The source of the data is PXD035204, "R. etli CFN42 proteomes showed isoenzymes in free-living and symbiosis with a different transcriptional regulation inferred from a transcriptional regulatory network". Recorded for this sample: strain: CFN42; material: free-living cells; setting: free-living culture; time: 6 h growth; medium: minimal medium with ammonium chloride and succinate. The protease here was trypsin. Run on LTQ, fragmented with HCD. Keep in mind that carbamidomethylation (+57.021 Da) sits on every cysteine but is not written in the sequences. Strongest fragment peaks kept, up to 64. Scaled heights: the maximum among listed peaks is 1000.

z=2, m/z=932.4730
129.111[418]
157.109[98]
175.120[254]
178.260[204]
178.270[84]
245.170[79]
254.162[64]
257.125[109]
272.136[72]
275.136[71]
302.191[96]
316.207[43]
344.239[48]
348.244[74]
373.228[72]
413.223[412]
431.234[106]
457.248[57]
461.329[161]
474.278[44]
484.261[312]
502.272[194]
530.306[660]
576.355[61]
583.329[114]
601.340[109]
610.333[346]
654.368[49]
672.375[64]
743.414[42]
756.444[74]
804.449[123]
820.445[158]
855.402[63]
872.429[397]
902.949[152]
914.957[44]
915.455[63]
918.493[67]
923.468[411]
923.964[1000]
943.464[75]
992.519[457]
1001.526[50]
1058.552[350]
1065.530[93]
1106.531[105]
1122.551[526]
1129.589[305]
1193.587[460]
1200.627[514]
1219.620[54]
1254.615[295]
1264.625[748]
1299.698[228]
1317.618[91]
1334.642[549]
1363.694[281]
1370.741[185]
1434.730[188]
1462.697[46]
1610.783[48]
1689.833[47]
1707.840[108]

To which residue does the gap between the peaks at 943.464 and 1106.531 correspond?
The gap amounts to 163.067; the matching residue is tyrosine (Y) at residue mass 163.063.

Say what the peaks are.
{"y(1) +R": 175.120, "y(4) +QLN": 530.306, "y(8)": 992.519, "y(10) +FD": 1254.615, "y(13) +IQD": 1610.783, "y(14) +P": 1707.840, "b(2) +RP": 254.162, "b(5) +IQD": 610.333, "b(7) +FD": 872.429, "b(8) +A": 943.464, "b(9) +Y": 1106.531, "b(10) +L": 1219.620, "b(11) +D": 1334.642, "b(12) +Q": 1462.697, "b(14) +LN": 1689.833, "y(1)-H2O": 157.109, "y(2)-NH3": 272.136, "b(7)-NH3": 855.402, "b(11)-NH3": 1317.618, "precursor-H2O++": 923.468, "precursor-NH3++": 923.964}

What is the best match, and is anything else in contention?
RPIQDFDAYLDQLNR, probability 0.99